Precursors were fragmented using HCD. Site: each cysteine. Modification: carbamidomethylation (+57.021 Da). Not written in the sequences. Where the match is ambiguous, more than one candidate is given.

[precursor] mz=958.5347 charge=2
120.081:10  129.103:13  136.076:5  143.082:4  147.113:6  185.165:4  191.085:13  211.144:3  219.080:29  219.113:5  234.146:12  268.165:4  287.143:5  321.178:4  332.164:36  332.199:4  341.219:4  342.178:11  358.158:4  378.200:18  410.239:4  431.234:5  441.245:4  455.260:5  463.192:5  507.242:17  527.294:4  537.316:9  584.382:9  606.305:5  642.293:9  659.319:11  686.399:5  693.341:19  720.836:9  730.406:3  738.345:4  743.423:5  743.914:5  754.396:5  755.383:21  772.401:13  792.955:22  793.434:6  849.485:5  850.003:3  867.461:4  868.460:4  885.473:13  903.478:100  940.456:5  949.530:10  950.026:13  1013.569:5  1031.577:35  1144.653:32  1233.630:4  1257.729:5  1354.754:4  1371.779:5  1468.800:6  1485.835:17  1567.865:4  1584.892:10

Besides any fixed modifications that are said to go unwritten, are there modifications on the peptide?
No, none to report.

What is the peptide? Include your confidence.
SMIVNNLLKPISVEGSSK [99%]

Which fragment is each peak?
y1 at 147.11; y2 at 234.15; y3 at 321.18; y4 at 378.20; y5 at 507.24; y6 at 606.31; y7 at 693.34; y9 at 903.48; y10 at 1031.58; y11 at 1144.65; y12 at 1257.73; y13 at 1371.78; y13++ at 686.40; y14 at 1485.84; y14++ at 743.42; y15 at 1584.89; y15++ at 792.96; y16++ at 849.49; b2 at 219.08; b3 at 332.16; b4 at 431.23; b6 at 659.32; b7 at 772.40; b8 at 885.47; b9 at 1013.57; y1-H2O at 129.10; y13-NH3 at 1354.75; y14-NH3 at 1468.80; y15-NH3 at 1567.87; b6-NH3 at 642.29; b7-H2O at 754.40; b7-NH3 at 755.38; b8-H2O at 867.46; b8-NH3 at 868.46; a2 at 191.09; precursor-H2O++ at 949.53; precursor-NH3++ at 950.03; internal-PI at 211.14; internal-NLL at 341.22; internal-NNL at 342.18; internal-IVNN at 441.25; internal-NNLL at 455.26

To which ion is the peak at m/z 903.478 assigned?
Ion: y9. m/z: 903.478. Corresponds to the last 9 residues (PISVEGSSK), charge 1+.

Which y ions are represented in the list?
y1, y2, y3, y4, y5, y6, y7, y9, y10, y11, y12, y13, y14, y15 and y16.